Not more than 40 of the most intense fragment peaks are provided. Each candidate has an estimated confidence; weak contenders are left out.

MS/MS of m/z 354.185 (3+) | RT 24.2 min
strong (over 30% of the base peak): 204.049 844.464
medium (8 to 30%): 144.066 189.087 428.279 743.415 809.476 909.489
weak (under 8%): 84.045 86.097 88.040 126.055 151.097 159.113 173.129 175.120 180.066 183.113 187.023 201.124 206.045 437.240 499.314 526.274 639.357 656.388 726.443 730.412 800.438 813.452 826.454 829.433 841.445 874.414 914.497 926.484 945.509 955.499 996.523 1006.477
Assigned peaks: 175.12 [y1], 428.28 [y3], 656.39 [y5], 743.42 [y6], 844.46 [y7], 945.51 [y8], 526.27 [y4-NH3], 639.36 [y5-NH3], 826.45 [y7-H2O], 88.04 [a1], 189.09 [a2], 86.10 [imm L/I]
Shortlist: {"DTTSLDRPR": 0.99}
Mods: none | Calculated mass: 1059.5309 Da | Backbone bonds with an ion: 6 of 8 | Protein: RCC1 domain-containing protein 1 (RCCD1, A6NED2) | Taxon: Homo sapiens | Precursor neutral mass: 1059.533 Da

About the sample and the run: The sample comes from Homo sapiens. The sample: extract: MHC class I immunoprecipitated peptides. The experiment did not involve protease digestion of the sample. Recorded on orbitrap.